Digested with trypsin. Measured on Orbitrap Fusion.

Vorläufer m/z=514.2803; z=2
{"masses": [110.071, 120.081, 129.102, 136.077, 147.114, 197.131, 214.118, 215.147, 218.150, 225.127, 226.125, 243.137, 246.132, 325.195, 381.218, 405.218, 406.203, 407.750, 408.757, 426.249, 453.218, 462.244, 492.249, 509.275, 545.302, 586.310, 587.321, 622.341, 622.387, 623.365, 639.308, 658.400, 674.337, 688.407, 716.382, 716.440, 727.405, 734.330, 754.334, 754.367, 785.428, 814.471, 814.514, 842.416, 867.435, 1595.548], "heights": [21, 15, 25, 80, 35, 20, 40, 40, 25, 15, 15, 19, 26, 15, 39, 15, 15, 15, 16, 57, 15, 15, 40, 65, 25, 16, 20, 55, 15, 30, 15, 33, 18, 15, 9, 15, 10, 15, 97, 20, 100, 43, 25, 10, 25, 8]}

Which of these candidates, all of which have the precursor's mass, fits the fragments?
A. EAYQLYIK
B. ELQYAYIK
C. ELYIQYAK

Option C, ELYIQYAK. A count of matched b and y ions gives 1 for A, 3 for B and 7 for C.

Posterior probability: 99%
Fragment ions:
129.102 y1-H2O
136.077 Imm-Y
147.114 y1
218.150 y2
225.127 b2-H2O
243.137 b2
381.218 y3
405.218 int(YIQ)
406.203 b3
492.249 y4-NH3
509.275 y4
785.428 y6